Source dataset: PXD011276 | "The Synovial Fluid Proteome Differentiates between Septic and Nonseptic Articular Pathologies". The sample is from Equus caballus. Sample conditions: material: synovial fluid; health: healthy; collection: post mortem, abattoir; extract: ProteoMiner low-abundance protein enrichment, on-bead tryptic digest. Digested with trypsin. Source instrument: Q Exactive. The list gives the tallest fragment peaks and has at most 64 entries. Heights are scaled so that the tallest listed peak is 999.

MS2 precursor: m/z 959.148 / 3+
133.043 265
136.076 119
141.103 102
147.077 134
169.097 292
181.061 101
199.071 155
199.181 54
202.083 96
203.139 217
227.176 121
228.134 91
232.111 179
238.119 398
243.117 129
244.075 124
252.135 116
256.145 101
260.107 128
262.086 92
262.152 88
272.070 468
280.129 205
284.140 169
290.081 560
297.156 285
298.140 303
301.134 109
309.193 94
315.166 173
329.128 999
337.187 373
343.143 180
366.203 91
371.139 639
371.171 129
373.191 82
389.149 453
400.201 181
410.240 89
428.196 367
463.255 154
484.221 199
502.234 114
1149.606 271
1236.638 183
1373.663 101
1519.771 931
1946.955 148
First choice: EC[Carbamidomethyl]VLLNSIPAC[Carbamidomethyl]VPWSPYLFRPNDK (prob. 0.90)
Modifications: carbamidomethylation on C2 and carbamidomethylation on C11
Share of listed intensity explained: 58%
Bond coverage: 7 of 23
Organism: Equus caballus
Observed mass: 2874.422 Da
Annotation: 133.043 [C(cam) immonium], 136.076 [Y immonium], 262.086 [a2], 272.070 [b2-H2O], 290.081 [b2], 297.156 [internal-LNS-H2O], 315.166 [internal-LNS], 329.128 [internal-PAC[Carbamidomethyl]], 371.139 [b3-H2O], 371.171 [internal-PWS], 373.191 [internal-C[Carbamidomethyl]VL], 389.149 [b3], 428.196 [internal-PAC[Carbamidomethyl]V], 484.221 [b4-H2O], 502.234 [b4], 1149.606 [y9], 1236.638 [y10], 1519.771 [y12], 1946.955 [y16]